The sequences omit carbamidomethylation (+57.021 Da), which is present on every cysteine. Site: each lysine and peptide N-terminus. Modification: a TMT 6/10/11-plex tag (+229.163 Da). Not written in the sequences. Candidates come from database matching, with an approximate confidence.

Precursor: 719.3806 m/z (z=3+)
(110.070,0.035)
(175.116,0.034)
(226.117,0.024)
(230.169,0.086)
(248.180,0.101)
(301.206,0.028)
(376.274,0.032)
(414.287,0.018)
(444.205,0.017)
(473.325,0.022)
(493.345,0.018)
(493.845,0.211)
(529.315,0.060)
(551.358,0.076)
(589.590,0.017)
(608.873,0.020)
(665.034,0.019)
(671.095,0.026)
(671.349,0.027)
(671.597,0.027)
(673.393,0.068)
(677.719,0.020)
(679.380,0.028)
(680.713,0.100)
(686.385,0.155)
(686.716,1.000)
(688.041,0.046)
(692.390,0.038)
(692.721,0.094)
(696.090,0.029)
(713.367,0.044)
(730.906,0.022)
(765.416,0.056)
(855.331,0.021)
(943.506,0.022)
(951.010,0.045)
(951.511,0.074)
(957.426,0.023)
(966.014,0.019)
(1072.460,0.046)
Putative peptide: ALN(deam)S(ph)DEDDKRPK (prob. 0.90)
Elemental formula: C80[13C]12H154N20[15N]3O33P
Precursor mass error: +3.2 ppm
Source protein: Protein IWS1 homolog isoform X1 (iws1, A0A8M1RRH3)
Position in protein: 224-235
Protein's organism: Danio rerio
Assignments: precursor-H3PO4(3+) (686.716), y4(2+) (493.845), tag ion (230.169), y5(2+) (551.358), y7(2+) (673.393), b3 (529.315), y9-H3PO4(2+) (765.416), b8-H3PO4 (1072.460), precursor-H2O(3+) (713.367), y1 (376.274), b1 (301.206), b7-H3PO4 (957.426), y2 (473.325), y8(2+) (730.906), y6(2+) (608.873), b2 (414.287)

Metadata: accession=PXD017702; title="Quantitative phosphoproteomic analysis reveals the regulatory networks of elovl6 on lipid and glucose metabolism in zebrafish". Species of origin: Danio rerio. The sample: material: liver; extract: IMAC phosphopeptide enrichment; tmt mix: wild type and elovl6 knockout livers. The protein sample was treated with trypsin for digestion. How were the spectra acquired? On Q Exactive Plus, using HCD.